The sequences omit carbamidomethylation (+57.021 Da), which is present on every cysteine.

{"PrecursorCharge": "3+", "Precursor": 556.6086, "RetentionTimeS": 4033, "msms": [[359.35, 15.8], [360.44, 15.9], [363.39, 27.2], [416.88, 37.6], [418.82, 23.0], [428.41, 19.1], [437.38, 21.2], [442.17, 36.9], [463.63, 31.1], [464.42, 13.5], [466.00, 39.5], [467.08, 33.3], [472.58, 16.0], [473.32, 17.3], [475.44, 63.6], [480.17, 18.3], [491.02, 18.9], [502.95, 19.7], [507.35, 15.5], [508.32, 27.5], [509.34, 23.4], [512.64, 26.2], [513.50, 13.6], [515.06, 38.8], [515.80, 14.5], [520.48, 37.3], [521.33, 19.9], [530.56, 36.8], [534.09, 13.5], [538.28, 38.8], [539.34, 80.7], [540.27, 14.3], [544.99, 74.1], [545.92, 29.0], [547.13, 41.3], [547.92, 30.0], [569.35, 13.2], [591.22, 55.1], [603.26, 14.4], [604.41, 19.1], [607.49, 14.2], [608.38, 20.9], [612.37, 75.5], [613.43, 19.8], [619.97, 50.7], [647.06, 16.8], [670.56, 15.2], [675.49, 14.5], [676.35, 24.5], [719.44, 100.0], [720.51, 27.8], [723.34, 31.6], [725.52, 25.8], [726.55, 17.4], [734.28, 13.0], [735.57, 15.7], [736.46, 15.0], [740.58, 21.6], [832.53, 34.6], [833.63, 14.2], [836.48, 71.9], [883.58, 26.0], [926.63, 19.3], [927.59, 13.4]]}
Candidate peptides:
1. STQYQDLLQDLSEK 99%
Precursor error: -0.6 ppm
Cleavages seen: 8 of 13
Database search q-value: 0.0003
From protein: Microtubule-actin cross-linking factor 1, isoforms 1/2/3/4 (Macf1, Q9QXZ0)
Residues: 4649-4662
Protein's organism: Mus musculus
Measured neutral mass: 1666.804 Da
Order taken from the database: S1-T2, Y4-Q5, D10-L11, S12-K14
Fragment assignments:
719.44	y6
539.34	b9++
836.48	b7
475.44	b8++
416.88	y7++
530.56	b9-H2O++ or y9++
832.53	y7
723.34	b6
720.51	y6 iso1
363.39	y3
676.35	y11++
418.82	b7++
740.58	y12++
608.38	b5
473.32	y8++
360.44	y6++
833.63	y7 iso1

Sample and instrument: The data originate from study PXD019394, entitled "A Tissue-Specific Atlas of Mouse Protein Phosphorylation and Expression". The biological material was derived from Mus musculus. Recorded for this sample: run type: fraction series; material: brain; extract: whole proteome, in-gel tryptic digest; fraction: 1. The digestion used trypsin. Spectra were acquired by CID fragmentation; the instrument was LTQ Orbitrap. Fragment tolerance: 0.5 m/z.